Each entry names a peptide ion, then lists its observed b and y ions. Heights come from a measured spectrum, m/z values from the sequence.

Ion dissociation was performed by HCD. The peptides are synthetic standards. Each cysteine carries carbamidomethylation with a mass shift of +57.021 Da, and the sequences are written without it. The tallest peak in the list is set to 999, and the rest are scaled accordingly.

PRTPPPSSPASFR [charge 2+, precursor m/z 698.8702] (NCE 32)
175.119	301	y1
254.161	544	b2
355.209	455	b3
473.243	85	y9^2
521.769	332	y10^2
664.341	103	y6
848.426	131	y8
945.479	247	y9
1042.532	999	y10
1143.579	363	y11

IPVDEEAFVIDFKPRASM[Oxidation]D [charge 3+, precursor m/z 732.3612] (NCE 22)
134.045	77	y1
211.144	464	b2
281.080	30	y2
310.213	163	b3
410.703	41	y7^2
425.239	128	b4
484.237	482	y8^2
541.750	119	y9^2
554.282	41	b5
598.292	145	y10^2
647.827	68	y11^2
683.325	52	b6
692.303	482	y6
721.361	157	y12^2
754.362	49	b7
756.879	172	y13^2
820.398	53	y7
821.401	175	y14^2
885.922	281	y15^2
901.430	114	b8
943.435	828	y16^2
967.467	116	y8
992.970	999	y17^2
1000.499	115	b9
1041.496	554	y18^2
1082.494	110	y9
1195.578	59	y10
1228.610	129	b11

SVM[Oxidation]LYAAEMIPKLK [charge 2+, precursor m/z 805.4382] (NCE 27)
147.113	363	y1
187.108	98	b2
260.197	88	y2
334.143	585	b3
447.227	335	b4
485.345	999	y4
610.291	241	b5
712.388	655	y12^2
732.385	638	b13^2
752.365	98	b7
858.512	288	y7
929.549	634	y8
1000.586	965	y9
1163.649	659	y10
1276.733	318	y11

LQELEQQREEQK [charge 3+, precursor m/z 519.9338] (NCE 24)
147.113	10	y1
242.150	214	b2
275.171	21	y2
345.182	3	y5^2
371.193	34	b3
404.214	4	y3
409.212	6	y6^2
473.241	28	y7^2
484.277	5	b4
513.272	1	b8^2
533.257	1	y4
537.762	64	y8^2
577.794	3	b9^2
594.304	151	y9^2
613.319	2	b5
642.315	12	b10^2
658.826	999	y10^2
689.358	2	y5
706.344	4	b11^2
722.855	204	y11^2
741.378	1	b6
817.416	2	y6
869.436	1	b7
945.475	2	y7
1074.517	2	y8
1283.623	1	b10

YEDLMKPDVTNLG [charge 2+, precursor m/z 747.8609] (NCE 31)
189.123	370	y2
293.113	709	b2
303.166	47	y3
404.214	40	y4
408.140	999	b3
496.723	17	b8^2
521.224	282	b4
546.258	20	b9^2
596.781	56	b10^2
652.265	266	b5
653.803	55	b11^2
710.345	66	b12^2
715.362	165	y7
780.360	110	b6
843.457	199	y8
974.498	150	y9
992.439	123	b8
1087.582	57	y10
1091.508	260	b9
1192.555	260	b10
1202.609	190	y11
1306.598	529	b11
1331.651	21	y12

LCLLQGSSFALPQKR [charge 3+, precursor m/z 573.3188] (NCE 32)
175.119	172	y1
216.140	23	y3^2
264.666	81	y4^2
274.122	965	b2
303.214	30	y2
321.208	40	y5^2
356.727	22	y6^2
387.206	400	b3
430.261	39	y7^2
431.272	37	y3
500.290	42	b4
517.293	96	y9^2
528.325	999	y4
545.804	352	y10^2
609.833	525	y11^2
641.409	230	y5
666.375	650	y12^2
712.446	245	y6
722.917	708	y13^2
802.932	387	y14^2
859.515	104	y7
946.547	150	y8
1033.579	98	y9
1090.600	267	y10
1218.659	78	y11

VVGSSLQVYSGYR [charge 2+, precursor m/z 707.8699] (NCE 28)
175.119	234	y1
199.144	616	b2
256.166	175	b3
343.198	105	b4
395.204	84	y3
482.236	256	y4
493.259	59	y8^2
608.801	81	y11^2
645.299	671	y5
658.336	180	y12^2
744.367	505	y6
770.441	57	b8
872.426	839	y7
985.510	275	y8
1072.542	275	y9
1159.574	134	y10
1216.596	999	y11